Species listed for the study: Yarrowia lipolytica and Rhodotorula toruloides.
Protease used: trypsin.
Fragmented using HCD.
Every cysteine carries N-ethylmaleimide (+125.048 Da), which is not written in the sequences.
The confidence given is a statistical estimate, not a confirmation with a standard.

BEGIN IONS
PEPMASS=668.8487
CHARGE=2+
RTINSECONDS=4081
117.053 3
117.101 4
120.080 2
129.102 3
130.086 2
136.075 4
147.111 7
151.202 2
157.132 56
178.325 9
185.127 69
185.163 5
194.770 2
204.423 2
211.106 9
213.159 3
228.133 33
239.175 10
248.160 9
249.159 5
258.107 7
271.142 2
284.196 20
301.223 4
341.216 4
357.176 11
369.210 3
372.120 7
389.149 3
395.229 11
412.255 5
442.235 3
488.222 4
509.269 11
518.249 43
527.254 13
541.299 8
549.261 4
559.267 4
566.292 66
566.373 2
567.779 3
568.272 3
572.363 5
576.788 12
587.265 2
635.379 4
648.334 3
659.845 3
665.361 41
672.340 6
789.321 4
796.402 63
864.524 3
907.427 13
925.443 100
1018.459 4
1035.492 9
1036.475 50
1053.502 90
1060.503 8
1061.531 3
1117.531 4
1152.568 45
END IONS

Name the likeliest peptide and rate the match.
ALVQEMVGNFTK
Conf.: near certain

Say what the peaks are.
[(925.44, "y8"), (1053.50, "y9"), (185.13, "b2"), (566.29, "y5"), (796.40, "y7"), (157.13, "a2"), (1036.48, "y9-17"), (1152.57, "y10"), (518.25, "y9-18^2+"), (665.36, "y6"), (228.13, "internal VQ"), (284.20, "b3"), (907.43, "y8-18"), (527.25, "y9^2+"), (576.79, "y10^2+"), (357.18, "internal VQE"), (395.23, "y3"), (509.27, "y4"), (1035.49, "y9-18"), (248.16, "y2"), (541.30, "b5"), (147.11, "y1"), (258.11, "internal QE"), (672.34, "b6"), (185.16, "internal LV-28"), (412.26, "b4"), (549.26, "y5-17"), (341.22, "internal LVQ"), (567.78, "y10-18^2+"), (659.85, "prec-18^2+"), (389.15, "internal QEM"), (648.33, "y6-17"), (129.10, "y1-18"), (568.27, "y10-17^2+"), (213.16, "internal LV"), (120.08, "imm. F"), (130.09, "y1-17"), (271.14, "internal VGN")]

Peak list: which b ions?
b2, b3, b4, b5 and b6.